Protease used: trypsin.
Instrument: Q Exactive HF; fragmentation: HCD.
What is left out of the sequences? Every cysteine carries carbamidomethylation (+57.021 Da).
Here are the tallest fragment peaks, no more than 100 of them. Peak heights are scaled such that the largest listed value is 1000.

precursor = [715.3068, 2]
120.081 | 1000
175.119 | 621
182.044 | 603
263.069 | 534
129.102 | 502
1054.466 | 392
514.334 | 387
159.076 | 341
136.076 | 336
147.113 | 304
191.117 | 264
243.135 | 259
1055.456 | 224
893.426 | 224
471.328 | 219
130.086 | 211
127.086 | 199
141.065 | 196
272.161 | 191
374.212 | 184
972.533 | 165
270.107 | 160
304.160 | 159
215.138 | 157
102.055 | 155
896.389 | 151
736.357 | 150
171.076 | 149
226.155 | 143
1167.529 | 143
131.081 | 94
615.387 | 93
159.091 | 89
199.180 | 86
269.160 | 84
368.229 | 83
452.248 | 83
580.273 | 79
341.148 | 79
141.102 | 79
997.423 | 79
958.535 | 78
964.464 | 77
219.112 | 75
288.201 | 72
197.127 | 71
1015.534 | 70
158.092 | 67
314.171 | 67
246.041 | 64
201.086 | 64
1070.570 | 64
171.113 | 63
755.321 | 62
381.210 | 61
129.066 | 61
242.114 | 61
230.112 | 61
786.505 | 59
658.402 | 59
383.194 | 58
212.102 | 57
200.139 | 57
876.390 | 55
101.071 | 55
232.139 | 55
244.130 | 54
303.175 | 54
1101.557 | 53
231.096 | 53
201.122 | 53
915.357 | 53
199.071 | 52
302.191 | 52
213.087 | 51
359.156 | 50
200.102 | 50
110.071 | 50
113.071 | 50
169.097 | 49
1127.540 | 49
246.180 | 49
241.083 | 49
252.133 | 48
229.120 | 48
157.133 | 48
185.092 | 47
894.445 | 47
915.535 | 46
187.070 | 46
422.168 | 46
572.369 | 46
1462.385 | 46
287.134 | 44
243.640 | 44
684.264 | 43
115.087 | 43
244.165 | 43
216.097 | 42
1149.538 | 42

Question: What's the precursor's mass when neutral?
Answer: The expression (m/z − 1.00728) × 2 evaluates to 1428.599 Da.

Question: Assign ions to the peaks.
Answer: {"y1 +R": 175.12, "y2 +E": 304.16, "y4 +FE": 580.27, "y6 +GV": 736.36, "y7 +C": 896.39, "y9 +GT": 1054.47, "y10 +L": 1167.53, "b2 +DM[Oxidation]": 263.07, "b9": 997.42, "y1-NH3": 158.09, "y2-NH3": 287.13, "y10-H2O": 1149.54, "b2-CH4SO": 199.07, "LGT internal": 272.16, "immonium E": 102.06, "immonium F": 120.08}

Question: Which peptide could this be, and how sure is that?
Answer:
1. DM[Oxidation]LGTCGVFEER: 99%